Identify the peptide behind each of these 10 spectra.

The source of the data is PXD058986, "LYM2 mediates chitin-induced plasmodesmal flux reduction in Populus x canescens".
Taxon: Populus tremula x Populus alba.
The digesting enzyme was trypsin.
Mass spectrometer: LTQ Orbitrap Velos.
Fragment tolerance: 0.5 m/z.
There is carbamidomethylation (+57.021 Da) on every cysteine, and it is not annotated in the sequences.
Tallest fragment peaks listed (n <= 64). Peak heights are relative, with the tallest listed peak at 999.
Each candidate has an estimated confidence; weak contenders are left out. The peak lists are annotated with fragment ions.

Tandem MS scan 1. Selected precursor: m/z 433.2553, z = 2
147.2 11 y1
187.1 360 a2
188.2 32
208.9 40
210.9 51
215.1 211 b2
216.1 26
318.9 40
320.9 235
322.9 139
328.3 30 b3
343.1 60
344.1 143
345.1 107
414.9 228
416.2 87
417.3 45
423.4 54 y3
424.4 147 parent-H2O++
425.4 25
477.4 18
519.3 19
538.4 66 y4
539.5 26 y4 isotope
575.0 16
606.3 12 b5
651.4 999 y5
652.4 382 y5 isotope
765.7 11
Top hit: TIIDYIK [high]
Mods: none | Backbone bonds with an ion: 5 of 6

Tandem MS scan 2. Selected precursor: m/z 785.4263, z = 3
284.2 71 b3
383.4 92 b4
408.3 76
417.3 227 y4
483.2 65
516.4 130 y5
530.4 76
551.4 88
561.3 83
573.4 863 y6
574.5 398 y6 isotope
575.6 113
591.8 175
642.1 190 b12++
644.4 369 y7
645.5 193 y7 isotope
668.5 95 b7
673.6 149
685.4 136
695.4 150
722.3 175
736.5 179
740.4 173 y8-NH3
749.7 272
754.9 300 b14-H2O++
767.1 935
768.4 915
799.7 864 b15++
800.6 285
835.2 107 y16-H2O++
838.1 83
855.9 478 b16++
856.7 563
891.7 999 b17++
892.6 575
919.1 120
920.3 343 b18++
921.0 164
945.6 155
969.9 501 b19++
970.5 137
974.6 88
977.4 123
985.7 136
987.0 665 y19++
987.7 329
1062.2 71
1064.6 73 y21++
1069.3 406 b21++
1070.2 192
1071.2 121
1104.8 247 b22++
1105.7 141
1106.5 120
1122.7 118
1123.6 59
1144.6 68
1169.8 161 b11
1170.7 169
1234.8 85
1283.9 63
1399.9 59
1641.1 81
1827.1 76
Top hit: ILGVPTSECIVIEDALAGVQAAK [fairly high]
Mods: only the fixed ones | Backbone bonds with an ion: 13 of 22

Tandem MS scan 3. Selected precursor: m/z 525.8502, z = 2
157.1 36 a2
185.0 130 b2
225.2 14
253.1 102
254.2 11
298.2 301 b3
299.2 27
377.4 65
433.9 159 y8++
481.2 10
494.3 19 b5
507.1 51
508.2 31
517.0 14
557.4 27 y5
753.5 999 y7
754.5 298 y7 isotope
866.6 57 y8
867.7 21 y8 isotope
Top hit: ALLPVPVTIK [fairly high]
Mods: none | Backbone bonds with an ion: 3 of 9

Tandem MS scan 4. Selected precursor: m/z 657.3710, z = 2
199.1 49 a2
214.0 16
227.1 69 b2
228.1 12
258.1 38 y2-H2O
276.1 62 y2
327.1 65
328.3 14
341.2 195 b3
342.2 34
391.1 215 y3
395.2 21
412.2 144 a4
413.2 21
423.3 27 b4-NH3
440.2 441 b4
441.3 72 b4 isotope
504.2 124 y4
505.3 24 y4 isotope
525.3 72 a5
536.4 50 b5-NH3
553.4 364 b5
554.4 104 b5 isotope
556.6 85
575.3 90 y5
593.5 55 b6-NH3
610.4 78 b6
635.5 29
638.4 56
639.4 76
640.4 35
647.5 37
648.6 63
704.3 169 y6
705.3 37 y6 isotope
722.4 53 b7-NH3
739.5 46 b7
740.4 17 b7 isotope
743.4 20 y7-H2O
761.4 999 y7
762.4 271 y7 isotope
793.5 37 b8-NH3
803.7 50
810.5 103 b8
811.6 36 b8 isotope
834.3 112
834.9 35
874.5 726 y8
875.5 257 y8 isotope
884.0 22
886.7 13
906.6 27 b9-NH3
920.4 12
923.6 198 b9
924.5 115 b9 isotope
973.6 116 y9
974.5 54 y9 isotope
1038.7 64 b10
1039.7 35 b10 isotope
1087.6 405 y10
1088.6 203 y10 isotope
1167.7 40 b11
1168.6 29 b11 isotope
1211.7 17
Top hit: IINVIGEAIDEK [high]
Mods: none | Backbone bonds with an ion: 10 of 11

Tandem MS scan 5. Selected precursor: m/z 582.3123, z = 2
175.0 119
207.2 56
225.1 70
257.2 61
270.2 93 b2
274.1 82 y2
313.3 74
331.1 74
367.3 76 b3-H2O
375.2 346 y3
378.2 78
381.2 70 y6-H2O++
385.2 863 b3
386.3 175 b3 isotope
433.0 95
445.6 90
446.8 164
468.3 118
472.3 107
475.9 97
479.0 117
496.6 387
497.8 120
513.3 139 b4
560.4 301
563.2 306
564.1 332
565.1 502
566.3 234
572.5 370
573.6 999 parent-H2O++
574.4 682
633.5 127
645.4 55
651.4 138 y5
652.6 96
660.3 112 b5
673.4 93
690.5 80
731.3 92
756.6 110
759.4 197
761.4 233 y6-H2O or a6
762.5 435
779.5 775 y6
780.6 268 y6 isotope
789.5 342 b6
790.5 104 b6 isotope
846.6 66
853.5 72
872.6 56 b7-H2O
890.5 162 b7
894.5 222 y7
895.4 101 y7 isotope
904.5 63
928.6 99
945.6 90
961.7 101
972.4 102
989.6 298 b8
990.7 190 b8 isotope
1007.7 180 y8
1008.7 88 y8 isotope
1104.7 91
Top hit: RLDQFETVR [high]
Mods: none | Backbone bonds with an ion: 8 of 8

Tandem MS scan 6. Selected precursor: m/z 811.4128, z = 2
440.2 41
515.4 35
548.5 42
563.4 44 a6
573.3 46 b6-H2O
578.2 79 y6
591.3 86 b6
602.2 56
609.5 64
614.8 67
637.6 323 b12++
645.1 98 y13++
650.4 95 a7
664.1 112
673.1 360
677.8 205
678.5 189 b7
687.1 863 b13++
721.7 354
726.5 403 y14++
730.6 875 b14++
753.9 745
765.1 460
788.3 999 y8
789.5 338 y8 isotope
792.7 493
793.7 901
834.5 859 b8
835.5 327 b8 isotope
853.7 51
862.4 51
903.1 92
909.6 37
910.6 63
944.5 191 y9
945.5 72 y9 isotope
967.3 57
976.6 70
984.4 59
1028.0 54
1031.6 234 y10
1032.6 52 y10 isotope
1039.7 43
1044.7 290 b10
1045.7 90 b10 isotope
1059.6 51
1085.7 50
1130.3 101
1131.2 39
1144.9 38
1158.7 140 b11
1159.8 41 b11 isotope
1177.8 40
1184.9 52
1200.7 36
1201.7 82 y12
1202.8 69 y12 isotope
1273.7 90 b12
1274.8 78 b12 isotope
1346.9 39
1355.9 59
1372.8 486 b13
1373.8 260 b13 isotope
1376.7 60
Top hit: AVYSGLSRPINDVSSG [high]
Mods: none | Backbone bonds with an ion: 11 of 15

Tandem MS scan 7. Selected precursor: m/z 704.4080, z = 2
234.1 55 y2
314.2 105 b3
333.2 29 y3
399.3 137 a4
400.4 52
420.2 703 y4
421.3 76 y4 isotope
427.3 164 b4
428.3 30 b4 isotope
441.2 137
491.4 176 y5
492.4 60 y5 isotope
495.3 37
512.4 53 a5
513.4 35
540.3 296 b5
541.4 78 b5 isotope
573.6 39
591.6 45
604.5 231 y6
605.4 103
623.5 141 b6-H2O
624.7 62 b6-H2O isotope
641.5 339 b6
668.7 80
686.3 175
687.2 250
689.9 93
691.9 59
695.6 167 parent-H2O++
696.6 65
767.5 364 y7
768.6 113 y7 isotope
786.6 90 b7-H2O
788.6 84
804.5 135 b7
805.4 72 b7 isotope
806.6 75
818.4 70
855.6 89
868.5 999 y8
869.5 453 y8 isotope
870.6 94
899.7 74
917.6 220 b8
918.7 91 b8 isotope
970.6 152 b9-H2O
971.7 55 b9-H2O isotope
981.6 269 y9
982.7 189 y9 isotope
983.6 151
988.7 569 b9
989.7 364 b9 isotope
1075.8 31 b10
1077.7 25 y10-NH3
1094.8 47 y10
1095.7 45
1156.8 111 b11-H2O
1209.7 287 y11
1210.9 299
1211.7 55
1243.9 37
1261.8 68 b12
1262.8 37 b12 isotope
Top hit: VVDLITYIASVSK [high]
Mods: none | Backbone bonds with an ion: 11 of 12 | Protein: Glyceraldehyde-3-phosphate dehydrogenase (D5086_0000308220, A0A4U5MIB8)

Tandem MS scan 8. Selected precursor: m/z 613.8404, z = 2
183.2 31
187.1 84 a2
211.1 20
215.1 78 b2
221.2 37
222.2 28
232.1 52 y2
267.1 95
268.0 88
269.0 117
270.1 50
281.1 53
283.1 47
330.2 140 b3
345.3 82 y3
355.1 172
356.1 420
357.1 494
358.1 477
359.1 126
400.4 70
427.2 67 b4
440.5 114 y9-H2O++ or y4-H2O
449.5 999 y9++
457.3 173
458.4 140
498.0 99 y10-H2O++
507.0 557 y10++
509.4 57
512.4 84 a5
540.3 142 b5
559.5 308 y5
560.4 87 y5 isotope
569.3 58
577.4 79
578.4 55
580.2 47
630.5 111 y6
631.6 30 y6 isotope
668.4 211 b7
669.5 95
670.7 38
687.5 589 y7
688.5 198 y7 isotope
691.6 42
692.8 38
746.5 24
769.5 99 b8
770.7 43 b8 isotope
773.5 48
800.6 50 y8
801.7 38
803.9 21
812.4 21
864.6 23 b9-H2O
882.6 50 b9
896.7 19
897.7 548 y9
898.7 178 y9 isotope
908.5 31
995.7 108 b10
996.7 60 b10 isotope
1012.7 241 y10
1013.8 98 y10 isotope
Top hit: DVDPIGATLIGR [high]
Mods: none | Backbone bonds with an ion: 9 of 11 | Protein: Phospholipase D (D5086_0000290230, A0A4U5MXX0)

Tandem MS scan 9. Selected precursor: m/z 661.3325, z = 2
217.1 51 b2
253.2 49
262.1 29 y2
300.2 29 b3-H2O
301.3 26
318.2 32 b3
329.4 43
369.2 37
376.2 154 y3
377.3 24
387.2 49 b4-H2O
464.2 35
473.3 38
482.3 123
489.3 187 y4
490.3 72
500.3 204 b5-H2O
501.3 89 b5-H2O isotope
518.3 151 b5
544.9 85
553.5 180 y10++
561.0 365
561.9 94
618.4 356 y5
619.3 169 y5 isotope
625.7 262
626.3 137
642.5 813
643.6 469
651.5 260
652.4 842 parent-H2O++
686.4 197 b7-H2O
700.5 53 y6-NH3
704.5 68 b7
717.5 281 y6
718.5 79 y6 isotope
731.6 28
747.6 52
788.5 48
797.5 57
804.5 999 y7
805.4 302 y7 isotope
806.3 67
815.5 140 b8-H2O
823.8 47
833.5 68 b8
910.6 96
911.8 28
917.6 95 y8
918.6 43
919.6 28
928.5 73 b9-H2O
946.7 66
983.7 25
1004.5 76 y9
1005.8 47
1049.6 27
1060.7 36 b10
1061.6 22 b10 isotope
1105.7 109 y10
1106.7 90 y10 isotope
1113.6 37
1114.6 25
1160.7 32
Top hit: SETSLSVELNSR [high]
Mods: none | Backbone bonds with an ion: 9 of 11

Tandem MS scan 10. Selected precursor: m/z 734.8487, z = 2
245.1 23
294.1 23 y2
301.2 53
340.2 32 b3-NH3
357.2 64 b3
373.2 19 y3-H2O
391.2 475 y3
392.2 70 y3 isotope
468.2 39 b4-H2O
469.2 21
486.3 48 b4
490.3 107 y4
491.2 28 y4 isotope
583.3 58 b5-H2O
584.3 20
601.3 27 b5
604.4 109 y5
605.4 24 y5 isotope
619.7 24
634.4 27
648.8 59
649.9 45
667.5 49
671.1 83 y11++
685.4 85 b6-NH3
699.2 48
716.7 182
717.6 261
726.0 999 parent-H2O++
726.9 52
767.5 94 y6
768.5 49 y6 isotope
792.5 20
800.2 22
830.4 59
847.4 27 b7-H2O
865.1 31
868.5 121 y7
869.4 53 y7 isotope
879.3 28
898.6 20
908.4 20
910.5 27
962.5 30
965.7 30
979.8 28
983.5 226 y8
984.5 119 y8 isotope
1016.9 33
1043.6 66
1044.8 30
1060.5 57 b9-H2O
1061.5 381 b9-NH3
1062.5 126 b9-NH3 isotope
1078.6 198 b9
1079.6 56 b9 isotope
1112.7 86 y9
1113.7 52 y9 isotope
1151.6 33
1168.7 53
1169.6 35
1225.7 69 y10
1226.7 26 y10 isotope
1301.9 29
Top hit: QDLEDTYNVPFK [high]
Mods: none | Backbone bonds with an ion: 10 of 11